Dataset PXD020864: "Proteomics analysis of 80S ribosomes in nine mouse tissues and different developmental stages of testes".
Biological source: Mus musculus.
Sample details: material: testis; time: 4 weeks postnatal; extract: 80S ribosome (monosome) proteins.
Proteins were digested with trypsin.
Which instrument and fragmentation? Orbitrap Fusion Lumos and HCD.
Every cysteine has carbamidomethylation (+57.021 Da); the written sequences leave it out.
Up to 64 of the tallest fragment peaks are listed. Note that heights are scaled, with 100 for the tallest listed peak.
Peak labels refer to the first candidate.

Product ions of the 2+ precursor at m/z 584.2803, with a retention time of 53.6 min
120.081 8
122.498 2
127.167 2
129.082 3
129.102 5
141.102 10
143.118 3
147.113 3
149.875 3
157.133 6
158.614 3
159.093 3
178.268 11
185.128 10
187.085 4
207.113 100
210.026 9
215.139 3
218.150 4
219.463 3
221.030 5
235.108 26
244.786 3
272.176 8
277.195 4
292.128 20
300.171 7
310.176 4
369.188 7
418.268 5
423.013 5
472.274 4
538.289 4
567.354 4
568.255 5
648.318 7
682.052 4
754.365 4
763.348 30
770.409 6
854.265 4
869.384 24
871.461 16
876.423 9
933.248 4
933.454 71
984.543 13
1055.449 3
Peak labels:
147.113 → y1
218.150 → y2
418.268 → y4
648.318 → y6
763.348 → y7
876.423 → y8
933.454 → y9
235.108 → b2
292.128 → b3
129.102 → y1-H2O
207.113 → a2
157.133 → int. LA-CO
185.128 → int. LA
120.081 → F immonium
First choice: SFGLDDDSLAK [99%]
Modified residues: none
Formula: C50H78N12O20
Calculated monoisotopic mass: 1166.5455 Da
Error: +0.4 ppm
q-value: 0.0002
Precursor neutral mass: 1166.546 Da